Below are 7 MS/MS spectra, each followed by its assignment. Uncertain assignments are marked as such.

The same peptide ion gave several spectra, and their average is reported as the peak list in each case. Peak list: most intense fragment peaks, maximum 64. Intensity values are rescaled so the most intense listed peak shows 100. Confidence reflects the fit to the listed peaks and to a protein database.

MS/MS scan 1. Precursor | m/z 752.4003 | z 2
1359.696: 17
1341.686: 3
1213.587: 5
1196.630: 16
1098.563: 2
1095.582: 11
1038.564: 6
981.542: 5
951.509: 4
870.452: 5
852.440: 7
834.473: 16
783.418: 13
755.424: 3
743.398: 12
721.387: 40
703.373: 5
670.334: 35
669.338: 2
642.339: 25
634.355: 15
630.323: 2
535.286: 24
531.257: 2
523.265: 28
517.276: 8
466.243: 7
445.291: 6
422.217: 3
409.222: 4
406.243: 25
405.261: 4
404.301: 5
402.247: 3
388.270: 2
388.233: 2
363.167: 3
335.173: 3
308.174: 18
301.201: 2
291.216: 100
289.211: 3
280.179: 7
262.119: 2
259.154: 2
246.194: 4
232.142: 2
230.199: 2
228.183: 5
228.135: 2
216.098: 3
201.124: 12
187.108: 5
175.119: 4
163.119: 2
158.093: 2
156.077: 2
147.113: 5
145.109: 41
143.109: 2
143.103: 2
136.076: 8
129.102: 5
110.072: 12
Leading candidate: [iTRAQ4plex]-YTGGFISVEDK[iTRAQ4plex]
Reliability: 0.99
Mods: an iTRAQ 4-plex tag on the N-terminus and an iTRAQ 4-plex tag on K11; Share of listed intensity explained: 83%
Ions assigned: {"y1": 291.216, "y2": 406.243, "y3": 535.286, "y4": 634.355, "y5": 721.387, "y6": 834.473, "y7": 981.542, "y8": 1038.564, "y9": 1095.582, "y10": 1196.630, "b1": 308.174, "b2": 409.222, "b3": 466.243, "b4": 523.265, "b5": 670.334, "b6": 783.418, "b7": 870.452, "b9": 1098.563, "b10": 1213.587, "y2-H2O": 388.233, "y3-H2O": 517.276, "y5-H2O": 703.373, "b7-H2O": 852.440, "b8-H2O": 951.509, "a1": 280.179, "a5": 642.339, "a6": 755.424, "prec-H2O++": 743.398, "internal SV": 187.108, "internal IS": 201.124, "internal TGG": 216.098, "internal GGF": 262.119, "internal TGGF": 363.167, "imm. Y": 136.076, "cleaved tag": 145.109}

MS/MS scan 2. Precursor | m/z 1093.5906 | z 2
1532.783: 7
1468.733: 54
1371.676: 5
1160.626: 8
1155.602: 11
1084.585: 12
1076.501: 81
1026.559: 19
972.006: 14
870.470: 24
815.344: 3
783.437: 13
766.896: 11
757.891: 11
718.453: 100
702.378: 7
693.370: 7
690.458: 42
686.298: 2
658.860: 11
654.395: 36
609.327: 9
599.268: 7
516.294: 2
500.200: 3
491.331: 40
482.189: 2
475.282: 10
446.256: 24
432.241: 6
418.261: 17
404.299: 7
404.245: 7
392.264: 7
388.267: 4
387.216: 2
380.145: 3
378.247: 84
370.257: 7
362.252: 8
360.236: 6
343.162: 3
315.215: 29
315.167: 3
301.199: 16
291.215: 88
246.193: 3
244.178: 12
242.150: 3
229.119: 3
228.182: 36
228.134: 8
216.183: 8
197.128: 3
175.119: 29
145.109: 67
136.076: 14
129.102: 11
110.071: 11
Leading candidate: [iTRAQ4plex]-VAMK[iTRAQ4plex]PSEEGVSEYLSK[iTRAQ4plex]
Reliability: 0.99
Mods: an iTRAQ 4-plex tag on the N-terminus, an iTRAQ 4-plex tag on K4 and an iTRAQ 4-plex tag on K16; Share of listed intensity explained: 77%
Ions assigned: {"y1": 291.215, "y2": 378.247, "y3": 491.331, "y4": 654.395, "y5": 783.437, "y6": 870.470, "y8": 1026.559, "y9": 1155.602, "y11": 1371.676, "y12": 1468.733, "y15++": 972.006, "b1": 244.178, "b2": 315.215, "b3": 446.256, "b4": 718.453, "b8": 1160.626, "b9++": 609.327, "b10++": 658.860, "b11++": 702.378, "b12": 1532.783, "b12++": 766.896, "y2-H2O": 360.236, "b11-H2O++": 693.370, "b12-H2O++": 757.891, "a1": 216.183, "a3": 418.261, "a4": 690.458, "prec-H2O++": 1084.585, "internal K[iTRAQ4plex]P": 370.257, "internal SEY": 380.145, "internal MK[iTRAQ4plex]": 404.245, "internal AMK[iTRAQ4plex]": 475.282, "internal PSEEG": 500.200, "internal PSEEGV": 599.268, "imm. Y": 136.076, "cleaved tag": 145.109}

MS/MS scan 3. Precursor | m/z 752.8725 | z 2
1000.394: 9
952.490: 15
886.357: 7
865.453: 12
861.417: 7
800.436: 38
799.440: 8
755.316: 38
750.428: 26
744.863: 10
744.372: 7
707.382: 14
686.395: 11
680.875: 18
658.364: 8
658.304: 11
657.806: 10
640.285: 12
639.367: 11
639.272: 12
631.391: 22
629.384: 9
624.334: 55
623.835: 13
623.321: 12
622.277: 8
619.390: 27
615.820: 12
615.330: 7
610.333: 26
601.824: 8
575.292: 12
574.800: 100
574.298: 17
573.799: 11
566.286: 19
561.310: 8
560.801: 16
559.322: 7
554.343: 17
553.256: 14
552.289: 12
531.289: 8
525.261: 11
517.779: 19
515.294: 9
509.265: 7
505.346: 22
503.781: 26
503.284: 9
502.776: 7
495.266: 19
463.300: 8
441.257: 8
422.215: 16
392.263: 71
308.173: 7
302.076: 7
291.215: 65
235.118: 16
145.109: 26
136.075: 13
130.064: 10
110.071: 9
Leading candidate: [iTRAQ4plex]-YNMSDMNITK[iTRAQ4plex]
Reliability: 0.99
Mods: an iTRAQ 4-plex tag on the N-terminus and an iTRAQ 4-plex tag on K10; Share of listed intensity explained: 36%
Ions assigned: {"y1": 291.215, "y2": 392.263, "y3": 505.346, "y4": 619.390, "y5": 750.428, "y6": 865.453, "y7": 952.490, "b1": 308.173, "b2": 422.215, "b3": 553.256, "b4": 640.285, "b5": 755.316, "b6": 886.357, "b7": 1000.394, "b4-H2O": 622.277, "a3": 525.261, "imm. Y": 136.075, "cleaved tag": 145.109}

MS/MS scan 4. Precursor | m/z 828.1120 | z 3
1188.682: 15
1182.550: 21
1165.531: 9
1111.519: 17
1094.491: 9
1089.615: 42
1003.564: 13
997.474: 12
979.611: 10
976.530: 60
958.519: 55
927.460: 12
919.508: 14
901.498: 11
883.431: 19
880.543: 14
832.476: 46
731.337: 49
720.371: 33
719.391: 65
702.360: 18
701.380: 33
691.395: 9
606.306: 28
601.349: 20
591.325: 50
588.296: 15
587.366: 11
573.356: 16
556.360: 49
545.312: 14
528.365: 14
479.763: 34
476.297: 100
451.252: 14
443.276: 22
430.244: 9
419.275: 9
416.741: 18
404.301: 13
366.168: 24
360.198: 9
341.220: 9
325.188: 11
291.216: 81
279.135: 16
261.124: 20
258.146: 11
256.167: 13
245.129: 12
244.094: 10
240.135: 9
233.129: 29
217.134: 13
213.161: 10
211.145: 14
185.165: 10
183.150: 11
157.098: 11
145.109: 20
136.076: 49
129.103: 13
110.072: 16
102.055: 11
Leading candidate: [iTRAQ4plex]-TLC[Carbamidomethyl]SILSGLVIANNYENGQK[iTRAQ4plex]
Reliability: 0.99
Mods: an iTRAQ 4-plex tag on the N-terminus, carbamidomethylation on C3 and an iTRAQ 4-plex tag on K20; Share of listed intensity explained: 51%
Ions assigned: {"y1": 291.216, "y2": 419.275, "y3": 476.297, "y5++": 360.198, "b4": 606.306, "b5": 719.391, "b6": 832.476, "b7": 919.508, "b8": 976.530, "b9": 1089.615, "b10": 1188.682, "y5-NH3": 702.360, "b4-H2O": 588.296, "b5-H2O": 701.380, "b7-H2O": 901.498, "b8-H2O": 958.519, "a5": 691.395, "internal LV-CO": 185.165, "internal LV": 213.161, "internal LSG-H2O": 240.135, "internal EN": 244.094, "internal LSG": 258.146, "imm. E": 102.055, "imm. Y": 136.076, "cleaved tag": 145.109}

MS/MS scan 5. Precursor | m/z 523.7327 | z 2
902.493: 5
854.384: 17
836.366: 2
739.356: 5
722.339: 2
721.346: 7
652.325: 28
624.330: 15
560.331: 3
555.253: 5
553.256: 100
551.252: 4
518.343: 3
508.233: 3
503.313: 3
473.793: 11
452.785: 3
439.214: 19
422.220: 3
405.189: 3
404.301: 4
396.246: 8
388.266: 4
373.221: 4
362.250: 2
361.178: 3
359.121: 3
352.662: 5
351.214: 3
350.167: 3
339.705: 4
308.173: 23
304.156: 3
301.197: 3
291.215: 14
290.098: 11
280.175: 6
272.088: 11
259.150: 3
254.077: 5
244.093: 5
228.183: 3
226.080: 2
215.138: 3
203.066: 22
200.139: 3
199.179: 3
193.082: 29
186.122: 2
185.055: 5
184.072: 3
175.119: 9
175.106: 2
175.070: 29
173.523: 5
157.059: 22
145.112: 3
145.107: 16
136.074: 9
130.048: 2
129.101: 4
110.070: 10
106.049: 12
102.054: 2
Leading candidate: [iTRAQ4plex]-YMNVSDSS
Reliability: 0.99
Mods: an iTRAQ 4-plex tag on the N-terminus; Share of listed intensity explained: 63%
Ions assigned: {"y1": 106.049, "y2": 193.082, "b1": 308.173, "b2": 439.214, "b3": 553.256, "b4": 652.325, "b5": 739.356, "b6": 854.384, "y2-H2O": 175.070, "y3-H2O": 290.098, "b5-H2O": 721.346, "b6-H2O": 836.366, "a1": 280.175, "a4": 624.330, "internal SD-H2O": 185.055, "internal SD": 203.066, "imm. Y": 136.074, "cleaved tag": 145.107, "b5-H2O 13C": 722.339}

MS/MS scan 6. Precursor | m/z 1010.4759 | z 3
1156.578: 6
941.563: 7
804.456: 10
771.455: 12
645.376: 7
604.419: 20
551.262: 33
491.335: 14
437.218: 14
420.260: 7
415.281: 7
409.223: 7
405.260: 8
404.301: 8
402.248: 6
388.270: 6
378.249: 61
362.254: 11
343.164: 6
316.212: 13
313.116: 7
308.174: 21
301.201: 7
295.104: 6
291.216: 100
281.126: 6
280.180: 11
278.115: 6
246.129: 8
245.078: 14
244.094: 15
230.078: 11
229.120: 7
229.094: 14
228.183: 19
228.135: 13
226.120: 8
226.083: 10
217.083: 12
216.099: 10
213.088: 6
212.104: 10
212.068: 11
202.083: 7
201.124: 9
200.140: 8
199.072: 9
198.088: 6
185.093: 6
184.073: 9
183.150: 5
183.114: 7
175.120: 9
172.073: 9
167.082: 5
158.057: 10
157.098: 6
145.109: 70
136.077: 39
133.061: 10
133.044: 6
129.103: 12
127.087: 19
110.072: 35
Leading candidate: [iTRAQ4plex]-YENPS[Phospho]NTYNDLLNNRDYDLISK[iTRAQ4plex]
Reliability: 0.60
Other candidates: [iTRAQ4plex]-YENPSNT[Phospho]YNDLLNNRDYDLISK[iTRAQ4plex] 0.15; [iTRAQ4plex]-YENPSNTY[Phospho]NDLLNNRDYDLISK[iTRAQ4plex] 0.05
The doubt is over which residue is modified.
Ions assigned (top candidate): {"y1": 291.216, "y2": 378.249, "y3": 491.335, "y4": 604.419, "y12++": 804.456, "b1": 308.174, "b2": 437.218, "b3": 551.262, "a1": 280.180, "a2": 409.223, "internal NDL": 343.164, "imm. Y": 136.077, "cleaved tag": 145.109}

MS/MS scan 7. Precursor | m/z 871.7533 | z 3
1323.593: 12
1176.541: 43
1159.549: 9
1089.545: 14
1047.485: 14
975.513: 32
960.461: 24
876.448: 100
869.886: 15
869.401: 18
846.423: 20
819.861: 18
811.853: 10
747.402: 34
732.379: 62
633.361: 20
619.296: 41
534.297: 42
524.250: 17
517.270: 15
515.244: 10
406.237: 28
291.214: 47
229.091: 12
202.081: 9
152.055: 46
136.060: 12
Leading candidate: [iTRAQ4plex]-TMNQINNSEFSNNVENVQDK[iTRAQ4plex]
Reliability: 0.99
Mods: an iTRAQ 4-plex tag on the N-terminus and an iTRAQ 4-plex tag on K20; Share of listed intensity explained: 79%
Ions assigned: {"y1": 291.214, "y2": 406.237, "y3": 534.297, "y4": 633.361, "y5": 747.402, "y6": 876.448, "y7": 975.513, "y8": 1089.545, "b4": 619.296, "b5": 732.379, "b6": 846.423, "b7": 960.461, "b8": 1047.485, "b9": 1176.541, "b10": 1323.593, "y3-NH3": 517.270, "internal NS": 202.081, "internal NN": 229.091}

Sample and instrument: Species sampled: Plasmodium falciparum. Fragmentation: HCD.